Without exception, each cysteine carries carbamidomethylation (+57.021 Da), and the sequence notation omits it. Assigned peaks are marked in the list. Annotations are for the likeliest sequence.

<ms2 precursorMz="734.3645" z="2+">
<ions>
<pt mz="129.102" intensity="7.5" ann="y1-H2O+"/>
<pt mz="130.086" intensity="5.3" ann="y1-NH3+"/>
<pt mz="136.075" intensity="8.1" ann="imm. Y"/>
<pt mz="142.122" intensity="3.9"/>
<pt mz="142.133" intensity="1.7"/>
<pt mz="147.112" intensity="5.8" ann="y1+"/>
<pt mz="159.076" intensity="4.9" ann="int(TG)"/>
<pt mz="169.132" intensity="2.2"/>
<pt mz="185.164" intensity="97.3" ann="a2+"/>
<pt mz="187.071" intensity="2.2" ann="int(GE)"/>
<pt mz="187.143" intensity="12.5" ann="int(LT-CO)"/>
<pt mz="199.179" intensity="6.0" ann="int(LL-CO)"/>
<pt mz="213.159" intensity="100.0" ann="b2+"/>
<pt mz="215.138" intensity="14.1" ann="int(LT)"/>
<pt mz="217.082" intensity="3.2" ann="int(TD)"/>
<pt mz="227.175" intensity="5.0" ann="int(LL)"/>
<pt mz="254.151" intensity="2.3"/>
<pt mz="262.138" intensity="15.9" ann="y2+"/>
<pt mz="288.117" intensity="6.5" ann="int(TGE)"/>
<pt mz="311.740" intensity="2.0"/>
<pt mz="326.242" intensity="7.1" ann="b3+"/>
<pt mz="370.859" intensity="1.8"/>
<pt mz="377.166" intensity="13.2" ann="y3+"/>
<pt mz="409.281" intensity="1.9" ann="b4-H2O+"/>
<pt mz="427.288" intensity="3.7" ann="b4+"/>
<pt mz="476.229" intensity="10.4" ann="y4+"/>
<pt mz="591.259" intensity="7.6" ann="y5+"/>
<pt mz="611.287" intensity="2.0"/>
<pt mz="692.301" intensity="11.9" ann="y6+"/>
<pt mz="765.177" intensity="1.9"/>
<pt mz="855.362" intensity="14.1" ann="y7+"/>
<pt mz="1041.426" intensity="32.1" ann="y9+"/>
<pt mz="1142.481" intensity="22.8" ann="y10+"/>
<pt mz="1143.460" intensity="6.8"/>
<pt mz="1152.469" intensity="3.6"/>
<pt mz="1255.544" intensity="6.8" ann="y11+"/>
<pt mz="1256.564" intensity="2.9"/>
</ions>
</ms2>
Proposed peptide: VLLTGEYTDVDDK (weak) or VILTGEYTDVDDK (weak)
Observed mass: 1466.714 Da

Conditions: Proteins were subjected to digestion with trypsin. What were the spectra measured on? Q Exactive. The software merged each recognised isotope cluster into one peak at charge 1.